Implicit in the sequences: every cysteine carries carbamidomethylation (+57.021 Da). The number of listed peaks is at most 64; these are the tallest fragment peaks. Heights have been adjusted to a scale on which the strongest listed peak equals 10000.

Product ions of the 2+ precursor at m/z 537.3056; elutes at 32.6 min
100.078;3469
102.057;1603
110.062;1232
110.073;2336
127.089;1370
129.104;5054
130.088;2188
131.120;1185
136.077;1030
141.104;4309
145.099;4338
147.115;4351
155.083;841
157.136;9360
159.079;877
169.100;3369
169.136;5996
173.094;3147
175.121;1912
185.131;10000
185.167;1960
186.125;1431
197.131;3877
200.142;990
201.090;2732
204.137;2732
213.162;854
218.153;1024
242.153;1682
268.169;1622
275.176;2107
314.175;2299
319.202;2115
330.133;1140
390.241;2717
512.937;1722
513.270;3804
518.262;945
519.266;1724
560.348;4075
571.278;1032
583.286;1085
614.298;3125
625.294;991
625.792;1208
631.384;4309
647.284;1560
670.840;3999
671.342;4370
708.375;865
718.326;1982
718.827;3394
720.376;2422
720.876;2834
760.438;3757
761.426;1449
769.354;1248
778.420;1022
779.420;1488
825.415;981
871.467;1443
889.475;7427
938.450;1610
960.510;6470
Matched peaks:
102.06  Imm-E
129.10  y1-H2O
130.09  y1-NH3
147.12  y1
157.14  a2
185.13  b2
200.14  y2-H2O
218.15  y2
242.15  internal-AGL
314.18  b3
319.20  y3
330.13  internal-AEE
390.24  y4
560.35  y6
571.28  b6
631.38  y7
760.44  y8
871.47  y9-H2O
889.48  y9
960.51  y10
Best candidate: IAEEAGLATAK, probability 0.99
Mods: none
Theoretical neutral mass: 1072.5764 Da
Mass error: +18.8 ppm
Matched intensity: 43%
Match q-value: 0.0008
Neutral mass: 1072.597 Da
Probably co-isolated: ATGESSHCFLNEAGK, charge 3, m/z 536.58; its peaks: b2 173.09, y2 204.14, y3 275.18, y5 518.26, y7 778.42, y8 938.45

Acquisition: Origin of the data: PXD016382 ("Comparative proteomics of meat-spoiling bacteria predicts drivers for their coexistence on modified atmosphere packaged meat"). Experimental condition: material: bacterial cells; medium: meat simulation medium; time: exponential growth phase. Protease used: trypsin. Precursors were fragmented using HCD; instrument: Q Exactive HF-X.